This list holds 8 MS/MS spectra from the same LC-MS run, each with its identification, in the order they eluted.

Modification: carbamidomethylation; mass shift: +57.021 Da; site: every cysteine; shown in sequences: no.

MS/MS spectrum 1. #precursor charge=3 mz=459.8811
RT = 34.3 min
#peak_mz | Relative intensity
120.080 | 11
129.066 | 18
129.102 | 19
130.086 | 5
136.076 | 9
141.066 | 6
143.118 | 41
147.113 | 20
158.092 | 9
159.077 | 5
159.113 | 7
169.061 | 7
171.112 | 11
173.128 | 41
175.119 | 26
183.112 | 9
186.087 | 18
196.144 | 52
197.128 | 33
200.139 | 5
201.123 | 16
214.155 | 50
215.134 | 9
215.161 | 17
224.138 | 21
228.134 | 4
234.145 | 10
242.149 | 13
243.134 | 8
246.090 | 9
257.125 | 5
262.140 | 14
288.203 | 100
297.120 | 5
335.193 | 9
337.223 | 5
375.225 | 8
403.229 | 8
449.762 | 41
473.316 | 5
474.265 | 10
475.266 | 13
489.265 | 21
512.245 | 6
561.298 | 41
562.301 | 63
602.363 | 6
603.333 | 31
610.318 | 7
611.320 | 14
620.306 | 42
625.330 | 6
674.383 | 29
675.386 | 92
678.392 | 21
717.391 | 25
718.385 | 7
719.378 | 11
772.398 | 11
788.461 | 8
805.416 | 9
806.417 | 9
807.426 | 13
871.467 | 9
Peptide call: ANAGEESVMNLDK
ID confidence: 90%
Runners-up: n/a
Mods: none; Cleavages seen: 8 of 12; Organism: Mus musculus
Ion assignments: y5 620.31, y4 489.27, y1 147.11, y1-H2O 129.10, b2 186.09, y2 262.14, y6 719.38, a2 158.09, y3 375.23, b2-NH3 169.06, y1-NH3 130.09, b3 257.13, b4-NH3 297.12

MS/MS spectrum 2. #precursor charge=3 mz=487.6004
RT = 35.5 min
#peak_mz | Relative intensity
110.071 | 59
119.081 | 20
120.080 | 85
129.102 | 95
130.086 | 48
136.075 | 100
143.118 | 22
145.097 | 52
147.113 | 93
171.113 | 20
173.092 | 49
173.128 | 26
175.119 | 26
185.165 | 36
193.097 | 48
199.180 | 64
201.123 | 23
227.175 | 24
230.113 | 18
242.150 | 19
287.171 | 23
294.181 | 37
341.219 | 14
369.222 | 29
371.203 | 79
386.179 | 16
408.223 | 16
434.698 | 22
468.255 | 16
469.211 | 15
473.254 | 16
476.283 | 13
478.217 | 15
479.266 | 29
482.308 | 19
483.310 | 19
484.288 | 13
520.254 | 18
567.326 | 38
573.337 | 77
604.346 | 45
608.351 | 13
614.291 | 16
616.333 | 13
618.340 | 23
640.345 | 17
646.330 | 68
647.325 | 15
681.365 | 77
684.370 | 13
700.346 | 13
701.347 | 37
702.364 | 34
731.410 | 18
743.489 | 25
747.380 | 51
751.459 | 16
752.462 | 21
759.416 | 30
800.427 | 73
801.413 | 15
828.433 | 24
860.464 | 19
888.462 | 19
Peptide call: MRTGSLIEPTISR
ID confidence: 90%
Runners-up: n/a
Mods: none; Cleavages seen: 5 of 12; Organism: Mus musculus
Ion assignments: b7-H2O^2 371.20, y5 573.34, b6 646.33, y6 702.36, b7 759.42, y1 175.12, y5^2 287.17, a6 618.34, a8 860.46, b8 888.46, y4 476.28, y6-H2O 684.37

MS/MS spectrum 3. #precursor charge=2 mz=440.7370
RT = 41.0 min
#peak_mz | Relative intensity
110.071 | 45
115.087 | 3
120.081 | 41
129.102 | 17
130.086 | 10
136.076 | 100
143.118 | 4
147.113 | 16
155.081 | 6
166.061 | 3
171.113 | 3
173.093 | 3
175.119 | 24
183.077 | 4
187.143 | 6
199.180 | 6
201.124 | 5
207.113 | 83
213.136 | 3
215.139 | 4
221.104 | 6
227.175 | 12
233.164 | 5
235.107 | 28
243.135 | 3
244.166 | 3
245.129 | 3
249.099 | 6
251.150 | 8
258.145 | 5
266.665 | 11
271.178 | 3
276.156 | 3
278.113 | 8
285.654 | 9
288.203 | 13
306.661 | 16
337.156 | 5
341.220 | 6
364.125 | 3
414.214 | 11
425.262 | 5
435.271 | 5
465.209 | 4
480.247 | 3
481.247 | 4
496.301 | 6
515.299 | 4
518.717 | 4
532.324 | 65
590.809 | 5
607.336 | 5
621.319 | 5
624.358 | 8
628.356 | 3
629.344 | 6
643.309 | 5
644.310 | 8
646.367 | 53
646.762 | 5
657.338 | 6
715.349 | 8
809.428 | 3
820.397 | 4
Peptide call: AYNPFLR
ID confidence: 99%
Runners-up: n/a
Mods: none; Cleavages seen: 6 of 6; Organism: Mus musculus
Ion assignments: Y immonium 136.08, a2 207.11, y4 532.32, y5 646.37, F immonium 120.08, b2 235.11, y1 175.12, y2 288.20, y4^2 266.67, YN internal 278.11, y5-NH3 629.34, y3 435.27, y4-NH3 515.30, PF internal 245.13, y6 809.43, y2-NH3 271.18

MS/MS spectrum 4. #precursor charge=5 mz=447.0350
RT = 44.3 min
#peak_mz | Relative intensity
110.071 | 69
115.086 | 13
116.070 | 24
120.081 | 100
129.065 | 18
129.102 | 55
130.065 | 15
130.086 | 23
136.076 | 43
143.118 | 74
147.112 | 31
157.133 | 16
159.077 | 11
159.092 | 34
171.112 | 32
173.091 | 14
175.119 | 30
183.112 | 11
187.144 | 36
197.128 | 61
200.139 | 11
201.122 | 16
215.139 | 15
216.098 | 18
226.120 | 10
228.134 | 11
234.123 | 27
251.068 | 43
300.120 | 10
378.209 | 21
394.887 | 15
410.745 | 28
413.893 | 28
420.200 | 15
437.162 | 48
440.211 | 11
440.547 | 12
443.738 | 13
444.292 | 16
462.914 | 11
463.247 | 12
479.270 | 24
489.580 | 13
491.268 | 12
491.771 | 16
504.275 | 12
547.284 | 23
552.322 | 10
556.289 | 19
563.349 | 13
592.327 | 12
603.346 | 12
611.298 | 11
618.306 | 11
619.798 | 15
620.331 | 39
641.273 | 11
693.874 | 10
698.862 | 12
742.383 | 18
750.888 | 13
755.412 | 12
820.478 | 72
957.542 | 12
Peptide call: AVTNMTLNFGPQHPAAHGVLR
ID confidence: 90%
Runners-up: n/a
Mods: none; Cleavages seen: 9 of 20; Organism: Mus musculus
Ion assignments: F immonium 120.08, a2 143.12, y8 820.48, H immonium 110.07, y12^2 620.33, b2 171.11, y1 175.12, y8^2 410.75, y12^3 413.89, y9^2 479.27, y14-NH3^2 742.38, y4 444.29, GPQH internal 420.20, y11^3 394.89, y14^2 750.89, y9 957.54, y13^3 M+1 463.25, y13^3 462.91, y13^2 693.87

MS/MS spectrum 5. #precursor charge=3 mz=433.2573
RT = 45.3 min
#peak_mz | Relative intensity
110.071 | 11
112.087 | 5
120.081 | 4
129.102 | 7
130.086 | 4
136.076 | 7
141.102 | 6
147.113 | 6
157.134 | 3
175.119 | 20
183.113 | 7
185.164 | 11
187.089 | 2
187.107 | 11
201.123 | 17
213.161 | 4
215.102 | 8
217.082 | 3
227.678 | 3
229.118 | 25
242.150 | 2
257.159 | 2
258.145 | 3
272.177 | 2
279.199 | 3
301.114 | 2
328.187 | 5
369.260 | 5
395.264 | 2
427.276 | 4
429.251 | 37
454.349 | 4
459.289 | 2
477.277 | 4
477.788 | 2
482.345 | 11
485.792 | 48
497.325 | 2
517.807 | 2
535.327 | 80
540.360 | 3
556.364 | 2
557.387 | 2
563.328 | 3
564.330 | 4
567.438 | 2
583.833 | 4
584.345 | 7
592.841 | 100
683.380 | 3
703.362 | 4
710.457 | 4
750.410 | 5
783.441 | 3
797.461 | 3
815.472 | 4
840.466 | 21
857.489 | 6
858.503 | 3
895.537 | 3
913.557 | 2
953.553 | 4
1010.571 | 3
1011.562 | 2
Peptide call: IDVIGNEILRR
ID confidence: 99%
Runners-up: n/a
Mods: none; Cleavages seen: 6 of 10
Ion assignments: y10^2 592.84, y9^2 535.33, y8^2 485.79, y7^2 429.25, b2 229.12, y7-NH3 840.47, y1 175.12, a2 201.12, VI-CO internal 185.16, DV-CO internal 187.11, DV internal 215.10, y7 857.49, b3 328.19, R-NH3 immonium 112.09, y10-H2O^2 583.83, y8-NH3^2 477.28, y8-NH3 953.55, y3-NH3 427.28, VI internal 213.16, y4-NH3 540.36, y6-NH3 783.44, y4^2 279.20, y4 557.39, GNE internal 301.11
Likely interfering peptide: VRLLIDEAIQK (3+, m/z 433.27): y1 147.11, b3 369.26, y4 459.29, b4 482.35, y6 703.36, b6 710.46

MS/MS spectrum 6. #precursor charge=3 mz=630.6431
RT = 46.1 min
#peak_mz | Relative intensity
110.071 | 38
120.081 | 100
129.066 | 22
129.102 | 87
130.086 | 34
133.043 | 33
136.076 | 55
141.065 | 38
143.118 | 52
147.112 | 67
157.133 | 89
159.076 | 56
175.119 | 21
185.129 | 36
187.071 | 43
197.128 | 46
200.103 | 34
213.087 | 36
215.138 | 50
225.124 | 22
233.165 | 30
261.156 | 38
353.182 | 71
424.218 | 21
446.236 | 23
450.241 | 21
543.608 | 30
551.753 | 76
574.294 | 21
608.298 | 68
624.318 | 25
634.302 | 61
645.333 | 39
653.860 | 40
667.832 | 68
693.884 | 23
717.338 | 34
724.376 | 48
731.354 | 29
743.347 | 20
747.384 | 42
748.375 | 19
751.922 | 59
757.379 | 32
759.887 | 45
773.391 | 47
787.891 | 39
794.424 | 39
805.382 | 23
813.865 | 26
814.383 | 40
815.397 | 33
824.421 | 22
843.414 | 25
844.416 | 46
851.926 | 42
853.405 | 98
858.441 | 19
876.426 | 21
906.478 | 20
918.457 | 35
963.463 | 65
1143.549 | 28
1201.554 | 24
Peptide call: ALCTRDPLSEITEQEK
ID confidence: 90%
Runners-up: n/a
Mods: only the fixed ones; Cleavages seen: 9 of 15; Organism: Mus musculus
Ion assignments: y14^2 853.41, a2 157.13, y1-H2O 129.10, y1 147.11, y8 963.46, y5 634.30, y13^2 773.39, y14-H2O^2 844.42, y6 747.38, b7 814.38, b2 185.13, b6 717.34, y1-NH3 130.09, C(cam) immonium 133.04, b10 1143.55, y7 876.43

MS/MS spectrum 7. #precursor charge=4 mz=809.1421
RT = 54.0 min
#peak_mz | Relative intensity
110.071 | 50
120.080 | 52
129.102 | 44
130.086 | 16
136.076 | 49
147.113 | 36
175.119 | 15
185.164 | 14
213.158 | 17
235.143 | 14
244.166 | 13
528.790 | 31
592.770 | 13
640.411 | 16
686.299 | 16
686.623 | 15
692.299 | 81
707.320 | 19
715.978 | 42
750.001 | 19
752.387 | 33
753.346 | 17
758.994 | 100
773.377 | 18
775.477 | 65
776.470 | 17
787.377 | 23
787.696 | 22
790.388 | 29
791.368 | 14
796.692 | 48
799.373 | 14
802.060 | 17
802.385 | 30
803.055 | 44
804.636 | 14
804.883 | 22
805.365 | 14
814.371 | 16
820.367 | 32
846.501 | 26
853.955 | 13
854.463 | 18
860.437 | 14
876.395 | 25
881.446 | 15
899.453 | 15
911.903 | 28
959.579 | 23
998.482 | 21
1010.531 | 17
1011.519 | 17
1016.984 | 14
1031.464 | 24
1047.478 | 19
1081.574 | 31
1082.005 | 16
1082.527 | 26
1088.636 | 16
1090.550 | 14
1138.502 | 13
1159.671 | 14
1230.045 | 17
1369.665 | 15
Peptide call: QFRDEELEHHDTGLDHDAELAPAYALLK
ID confidence: 90%
Runners-up: n/a
Mods: none; Cleavages seen: 10 of 27; Organism: Mus musculus
Ion assignments: b19^3 758.99, b17^3 692.30, y7 775.48, F immonium 120.08, H immonium 110.07, Y immonium 136.08, b20^3 796.69, y1-H2O 129.10, b18^3 715.98, y1 147.11, b21^3 820.37, b15^2 911.90, y8 846.50, b23^3 876.40, precursor-NH3^4 804.88, b8 1047.48, b21^2 1230.05, y10 1088.64, y1-NH3 130.09, y11 1159.67, precursor-H2O^4 804.64, b9^2 592.77

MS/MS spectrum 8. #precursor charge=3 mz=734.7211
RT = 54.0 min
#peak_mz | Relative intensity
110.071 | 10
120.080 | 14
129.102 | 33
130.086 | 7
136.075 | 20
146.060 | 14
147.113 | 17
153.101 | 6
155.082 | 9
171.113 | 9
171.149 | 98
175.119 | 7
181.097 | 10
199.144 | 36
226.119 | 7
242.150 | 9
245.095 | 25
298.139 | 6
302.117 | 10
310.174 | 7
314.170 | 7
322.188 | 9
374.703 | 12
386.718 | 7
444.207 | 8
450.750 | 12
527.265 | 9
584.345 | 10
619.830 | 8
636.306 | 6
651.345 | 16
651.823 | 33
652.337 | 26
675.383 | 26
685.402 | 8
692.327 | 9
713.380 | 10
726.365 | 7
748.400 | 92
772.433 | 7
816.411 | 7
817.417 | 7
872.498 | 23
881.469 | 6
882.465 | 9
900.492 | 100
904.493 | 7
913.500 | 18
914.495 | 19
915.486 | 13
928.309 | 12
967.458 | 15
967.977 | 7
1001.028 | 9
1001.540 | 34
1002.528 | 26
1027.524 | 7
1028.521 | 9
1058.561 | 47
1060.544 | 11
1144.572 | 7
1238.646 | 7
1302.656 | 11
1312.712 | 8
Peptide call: LLREYPQPM[Oxidation]GPGVPSLEFR
ID confidence: 90%
Runners-up: n/a
Mods: oxidation on M9; Cleavages seen: 11 of 18; Organism: Mus musculus
Ion assignments: b7 900.49, y6 748.40, y10 1058.56, y9 1001.54, y12^2 651.82, b5 675.38, PM[Oxidation] internal 245.10, a7 872.50, Y immonium 136.08, y5 651.35, F immonium 120.08, b7^2 450.75, y6^2 374.70, y12 1302.66, precursor-CH4SO^3 713.38, PM[Oxidation]G internal 302.12, GP internal 155.08, y2 322.19, y12-CH4SO^2 619.83, y8 904.49, b9 1144.57, b6^2 386.72, y1 175.12, y3^2 226.12, y12-CH4SO 1238.65, b6 772.43

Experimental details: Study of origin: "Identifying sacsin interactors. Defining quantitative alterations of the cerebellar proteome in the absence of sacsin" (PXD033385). The study's record names Homo sapiens and Mus musculus. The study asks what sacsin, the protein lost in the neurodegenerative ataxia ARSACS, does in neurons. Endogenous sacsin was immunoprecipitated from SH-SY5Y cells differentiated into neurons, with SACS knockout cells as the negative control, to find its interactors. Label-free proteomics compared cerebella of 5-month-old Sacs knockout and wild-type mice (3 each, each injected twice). Conditions of this sample: strain: C57BL/6; material: cerebellum; genotype: Sacs knockout; extract: whole tissue lysate (8 M urea); method: Orbitrap Exploris 480. Digested with trypsin. Note that fragmentation was by HCD.